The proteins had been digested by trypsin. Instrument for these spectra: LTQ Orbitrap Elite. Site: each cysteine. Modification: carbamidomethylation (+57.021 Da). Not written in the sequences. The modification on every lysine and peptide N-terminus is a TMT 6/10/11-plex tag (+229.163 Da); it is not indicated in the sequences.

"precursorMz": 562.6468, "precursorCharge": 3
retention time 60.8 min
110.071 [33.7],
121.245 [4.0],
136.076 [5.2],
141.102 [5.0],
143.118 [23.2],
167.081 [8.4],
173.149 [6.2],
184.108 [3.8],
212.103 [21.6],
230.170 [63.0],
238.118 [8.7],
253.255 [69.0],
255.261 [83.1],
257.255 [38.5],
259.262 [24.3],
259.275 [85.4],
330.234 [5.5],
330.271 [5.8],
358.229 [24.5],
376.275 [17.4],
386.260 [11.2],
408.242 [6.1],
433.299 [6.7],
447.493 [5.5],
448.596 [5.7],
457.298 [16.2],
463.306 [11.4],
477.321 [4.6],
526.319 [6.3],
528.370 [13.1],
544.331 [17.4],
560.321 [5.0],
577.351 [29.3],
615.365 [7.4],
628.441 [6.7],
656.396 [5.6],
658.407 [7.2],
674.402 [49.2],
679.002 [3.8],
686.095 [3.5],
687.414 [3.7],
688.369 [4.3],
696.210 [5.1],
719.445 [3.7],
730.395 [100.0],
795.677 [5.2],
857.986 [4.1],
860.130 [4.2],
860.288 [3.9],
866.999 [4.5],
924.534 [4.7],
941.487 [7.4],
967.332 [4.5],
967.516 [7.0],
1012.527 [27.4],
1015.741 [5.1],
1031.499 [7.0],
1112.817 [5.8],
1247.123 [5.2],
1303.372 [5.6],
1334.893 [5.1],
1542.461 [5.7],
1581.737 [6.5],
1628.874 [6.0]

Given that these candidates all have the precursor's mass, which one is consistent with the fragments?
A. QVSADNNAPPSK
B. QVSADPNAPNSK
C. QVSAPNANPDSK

Answer: B
b and y ions that find a matching peak: 7 for A, 11 for B and 6 for C.

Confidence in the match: near certain, 99%
Interpreted peaks:
tag ion	230.170
a1	330.234
b1	358.229
y1	376.275
b2	457.298
y2	463.306
b3-H2O	526.319
b3	544.331
y3-NH3	560.321
y3	577.351
b4	615.365
y4-H2O	656.396
y4	674.402
b5	730.395
b7	941.487
b8	1012.527